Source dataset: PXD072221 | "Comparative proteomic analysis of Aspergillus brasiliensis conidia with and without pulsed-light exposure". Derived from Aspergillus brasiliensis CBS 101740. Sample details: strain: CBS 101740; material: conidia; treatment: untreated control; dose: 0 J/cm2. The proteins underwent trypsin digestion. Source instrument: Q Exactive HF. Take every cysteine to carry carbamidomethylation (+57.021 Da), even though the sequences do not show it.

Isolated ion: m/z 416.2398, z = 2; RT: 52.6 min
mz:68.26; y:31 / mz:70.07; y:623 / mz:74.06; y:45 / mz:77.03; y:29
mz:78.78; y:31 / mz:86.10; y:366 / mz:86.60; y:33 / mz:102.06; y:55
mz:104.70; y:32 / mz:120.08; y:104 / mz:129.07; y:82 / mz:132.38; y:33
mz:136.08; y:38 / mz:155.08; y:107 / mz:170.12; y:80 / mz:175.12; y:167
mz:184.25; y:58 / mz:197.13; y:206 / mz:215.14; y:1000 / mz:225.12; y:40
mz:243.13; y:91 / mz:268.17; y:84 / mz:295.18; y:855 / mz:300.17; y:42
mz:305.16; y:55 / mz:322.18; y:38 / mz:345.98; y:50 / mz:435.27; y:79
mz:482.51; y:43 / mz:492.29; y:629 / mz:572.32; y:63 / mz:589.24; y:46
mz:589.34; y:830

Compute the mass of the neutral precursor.
830.465 Da [(m/z − 1.00728) × 2].

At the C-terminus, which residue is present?
Arginine, symbol R.

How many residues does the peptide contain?
7 residues long.

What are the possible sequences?
EIPGLFR
Reliability: almost certain, 99%

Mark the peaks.
immonium P at 70.07 | immonium L/I at 86.10 | a1 at 102.06 | immonium F at 120.08 | internal-PG at 155.08 | y1 at 175.12 | a2 at 215.14 | b2-H2O at 225.12 | b2 at 243.13 | internal-IPG at 268.17 | y5(2+) at 295.18 | y2-NH3 at 305.16 | y2 at 322.18 | y3 at 435.27 | y4 at 492.29 | y5-NH3 at 572.32 | y5 at 589.34

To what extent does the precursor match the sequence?
m/z (calc) = 416.2398; error = 0.0 ppm.

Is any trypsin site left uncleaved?
None present.

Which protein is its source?
LTD domain-containing protein (ASPBRDRAFT_61553, A0A1L9V2F2), residues 65 to 71.

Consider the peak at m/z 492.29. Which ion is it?
What appears at m/z 492.29 is y4, namely the last 4 residues (GLFR), charge 1+.